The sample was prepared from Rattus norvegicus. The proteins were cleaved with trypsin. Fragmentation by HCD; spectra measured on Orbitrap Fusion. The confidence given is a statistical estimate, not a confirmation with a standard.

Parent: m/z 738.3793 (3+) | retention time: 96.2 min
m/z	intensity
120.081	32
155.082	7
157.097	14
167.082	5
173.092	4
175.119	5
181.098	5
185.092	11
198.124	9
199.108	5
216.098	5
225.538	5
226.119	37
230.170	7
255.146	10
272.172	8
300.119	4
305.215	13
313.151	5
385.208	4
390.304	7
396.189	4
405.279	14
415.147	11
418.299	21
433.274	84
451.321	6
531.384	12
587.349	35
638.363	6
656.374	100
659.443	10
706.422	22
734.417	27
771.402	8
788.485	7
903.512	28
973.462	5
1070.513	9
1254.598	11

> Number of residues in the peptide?
Residue count: 18.

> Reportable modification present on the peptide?
Yes, this peptide has a TMTpro tag on the N-terminus.

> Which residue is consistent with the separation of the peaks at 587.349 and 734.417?
The residue matching the gap of 147.068 is phenylalanine (F), residue mass 147.068.

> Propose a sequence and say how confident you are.
  [TMTpro]-QPGFPQPSPSDDPSLSPR	secure, 99%

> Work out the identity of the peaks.
imm F at 120.081, internal-PG at 155.082, internal-PS-CO at 157.097, internal-PS-H2O at 167.082, y1 at 175.119, internal-PS at 185.092, internal-PQ-CO at 198.124, internal-PQ at 226.119, y2-NH3 at 255.146, y2 at 272.172, internal-PSD at 300.119, whole tag at 305.215, internal-QPS at 313.151, internal-PSLS at 385.208, a1 at 405.279, internal-PSDD at 415.147, b1 at 433.274, b3 at 587.349, y6-H2O at 638.363, y6 at 656.374, a4 at 706.422, b4 at 734.417, y7 at 771.402, y9 at 973.462, y10 at 1070.513, y12 at 1254.598